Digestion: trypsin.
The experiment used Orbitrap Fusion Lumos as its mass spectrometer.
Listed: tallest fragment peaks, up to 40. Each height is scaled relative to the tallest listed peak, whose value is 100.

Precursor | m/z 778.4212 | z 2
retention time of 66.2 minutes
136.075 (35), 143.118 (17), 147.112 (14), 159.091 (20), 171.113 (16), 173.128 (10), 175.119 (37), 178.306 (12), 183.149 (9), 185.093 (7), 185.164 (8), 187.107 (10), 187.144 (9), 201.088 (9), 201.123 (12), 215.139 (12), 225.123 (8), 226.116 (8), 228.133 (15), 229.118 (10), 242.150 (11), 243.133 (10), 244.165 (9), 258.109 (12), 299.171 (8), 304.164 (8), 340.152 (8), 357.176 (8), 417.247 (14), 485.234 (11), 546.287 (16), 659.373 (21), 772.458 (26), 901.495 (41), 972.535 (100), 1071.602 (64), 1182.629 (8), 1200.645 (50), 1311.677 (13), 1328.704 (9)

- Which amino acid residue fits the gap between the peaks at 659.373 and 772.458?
  The gap equals 113.085 and corresponds to leucine or isoleucine (L/I), which has a residue mass of 113.084.

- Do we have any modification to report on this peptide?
  No, none.

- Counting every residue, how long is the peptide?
  14 residues.

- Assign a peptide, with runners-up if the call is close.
  GGLQEVAELLELER 0.99

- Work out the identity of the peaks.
  175.12: y1, 304.16: y2, 417.25: y3, 546.29: y4, 659.37: y5, 772.46: y6, 901.50: y7, 972.54: y8, 1071.60: y9, 1200.65: y10, 1328.70: y11, 228.13: b3, 485.23: b5, 1182.63: y10-H2O, 1311.68: y11-NH3, 143.12: internal GL-CO, 171.11: internal GL, 201.09: internal AE, 201.12: internal EV-CO, 215.14: internal EL-CO, 225.12: internal EL-H2O, 229.12: internal EV, 242.15: internal LQ, 243.13: internal EL, 258.11: internal QE, 299.17: internal GLQ, 357.18: internal QEV

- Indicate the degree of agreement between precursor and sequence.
  The computed m/z is 778.4199; the error is therefore +1.6 ppm.

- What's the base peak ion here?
  The annotation at m/z 972.535 is y8, which stands for the last 8 residues (AELLELER), charge 1+.